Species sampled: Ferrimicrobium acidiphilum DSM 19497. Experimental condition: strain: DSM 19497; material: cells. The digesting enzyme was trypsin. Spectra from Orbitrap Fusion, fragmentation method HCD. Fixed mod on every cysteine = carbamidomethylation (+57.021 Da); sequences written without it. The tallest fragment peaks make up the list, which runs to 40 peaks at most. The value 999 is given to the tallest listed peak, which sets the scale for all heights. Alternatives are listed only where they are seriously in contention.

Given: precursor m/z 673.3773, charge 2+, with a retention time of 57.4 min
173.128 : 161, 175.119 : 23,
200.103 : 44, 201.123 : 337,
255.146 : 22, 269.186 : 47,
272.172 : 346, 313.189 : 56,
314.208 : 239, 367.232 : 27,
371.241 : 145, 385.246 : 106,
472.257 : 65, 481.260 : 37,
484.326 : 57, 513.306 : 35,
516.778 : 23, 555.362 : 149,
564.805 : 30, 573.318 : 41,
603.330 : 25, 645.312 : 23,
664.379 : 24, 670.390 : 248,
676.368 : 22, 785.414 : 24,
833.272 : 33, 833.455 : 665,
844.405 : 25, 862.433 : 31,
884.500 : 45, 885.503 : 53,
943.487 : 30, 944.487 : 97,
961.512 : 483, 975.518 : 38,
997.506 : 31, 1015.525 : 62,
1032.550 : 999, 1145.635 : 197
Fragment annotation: 175.119: y1; 272.172: y2; 371.241: y3; 484.326: y4; 555.362: y5; 670.390: y6; 833.455: y7; 961.512: y8; 481.260: y8 2+; 1032.550: y9; 516.778: y9 2+; 1145.635: y10; 573.318: y10 2+; 201.123: b2; 314.208: b3; 385.246: b4; 513.306: b5; 676.368: b6; 862.433: b8; 975.518: b9; 255.146: y2-NH3; 944.487: y8-NH3; 472.257: y8-H2O 2+; 1015.525: y9-NH3; 564.805: y10-NH3 2+; 367.232: b4-H2O; 173.128: a2; 664.379: precursor-H2O 2+; 200.103: AQ internal; 313.189: IAQ internal
Proposed peptide: SLIAQYDALVPR
ID confidence: 99%
Modifications: none; Formula: C61H100N16O18; Error: -0.1 ppm; Intensity explained: 93%; Backbone bonds with an ion: 10 of 11; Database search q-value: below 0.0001; Protein match: Neutral endopeptidase (pepO, A0A0D8FS07); Precursor neutral mass: 1344.740 Da; Order taken from the database: S1-L2